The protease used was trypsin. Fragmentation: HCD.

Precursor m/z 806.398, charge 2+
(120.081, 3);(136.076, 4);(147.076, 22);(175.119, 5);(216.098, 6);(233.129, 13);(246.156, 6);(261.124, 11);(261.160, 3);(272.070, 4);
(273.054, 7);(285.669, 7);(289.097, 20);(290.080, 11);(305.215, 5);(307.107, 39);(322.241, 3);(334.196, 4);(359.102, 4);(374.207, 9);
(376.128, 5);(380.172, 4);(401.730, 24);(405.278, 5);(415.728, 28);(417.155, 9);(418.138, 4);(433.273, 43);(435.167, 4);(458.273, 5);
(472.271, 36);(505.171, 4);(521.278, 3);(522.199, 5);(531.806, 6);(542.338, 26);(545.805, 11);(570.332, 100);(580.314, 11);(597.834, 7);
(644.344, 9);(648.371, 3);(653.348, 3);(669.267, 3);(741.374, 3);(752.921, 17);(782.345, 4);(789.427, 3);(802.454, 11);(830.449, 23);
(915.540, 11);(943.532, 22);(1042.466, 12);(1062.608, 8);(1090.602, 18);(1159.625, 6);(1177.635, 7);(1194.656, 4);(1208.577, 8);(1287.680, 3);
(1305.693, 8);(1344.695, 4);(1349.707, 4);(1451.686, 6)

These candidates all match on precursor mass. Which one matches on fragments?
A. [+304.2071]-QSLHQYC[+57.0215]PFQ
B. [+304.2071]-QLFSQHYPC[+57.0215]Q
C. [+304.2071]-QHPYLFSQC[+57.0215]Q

C

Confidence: firm
Ion assignments:
147.076 → y1+ +Q
307.107 → y2+ +C[+57.0215]
435.167 → y3+ +Q
522.199 → y4+ +S
669.267 → y5+ +F
782.345 → y6+ +L
1042.466 → y8+ +PY
433.273 → b1+ +[+304.2071]-Q
570.332 → b2+ +H
830.449 → b4+ +PY
943.532 → b5+ +L
472.271 → b5++
1090.602 → b6+ +F
545.805 → b6++
1177.635 → b7+ +S
1305.693 → b8+ +Q
653.348 → b8++
289.097 → y2-H2O+
290.080 → y2-NH3+
417.155 → y3-H2O+
418.138 → y3-NH3+
505.171 → y4-NH3+
1159.625 → b7-H2O+
580.314 → b7-H2O++
1287.680 → b8-H2O+
644.344 → b8-H2O++
405.278 → a1+
542.338 → a2+
802.454 → a4+
915.540 → a5+
1062.608 → a6+
216.098 → internal SQ
233.129 → internal PY-CO
261.124 → internal PY
261.160 → internal LF
374.207 → internal PYL
376.128 → internal SQC[+57.0215]
521.278 → internal PYLF
120.081 → immonium F
136.076 → immonium Y
305.215 → tag ion